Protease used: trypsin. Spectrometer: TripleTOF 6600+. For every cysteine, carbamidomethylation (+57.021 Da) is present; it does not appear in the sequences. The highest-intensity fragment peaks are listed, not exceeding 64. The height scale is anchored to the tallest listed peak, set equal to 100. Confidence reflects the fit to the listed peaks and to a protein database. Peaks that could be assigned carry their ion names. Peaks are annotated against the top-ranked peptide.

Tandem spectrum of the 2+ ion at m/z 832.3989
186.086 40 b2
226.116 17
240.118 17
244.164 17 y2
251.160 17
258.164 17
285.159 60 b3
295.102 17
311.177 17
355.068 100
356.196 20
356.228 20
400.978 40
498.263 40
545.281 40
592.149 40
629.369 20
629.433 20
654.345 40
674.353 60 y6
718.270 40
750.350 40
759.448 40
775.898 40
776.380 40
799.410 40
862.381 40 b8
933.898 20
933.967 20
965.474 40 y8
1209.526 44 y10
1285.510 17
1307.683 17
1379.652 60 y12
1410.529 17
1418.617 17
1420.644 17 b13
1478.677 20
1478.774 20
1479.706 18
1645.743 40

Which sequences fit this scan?
GQVVADEYQQTSNPK
Posterior probability: 0.98

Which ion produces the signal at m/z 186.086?
m/z 186.086 represents b2, namely the first 2 residues (GQ), charge 1+.

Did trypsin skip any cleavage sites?
Missed sites: 0.

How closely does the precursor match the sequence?
The calculated m/z is 832.3997, so the error is -1.0 ppm.

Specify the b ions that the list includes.
b2, b3, b8 and b13.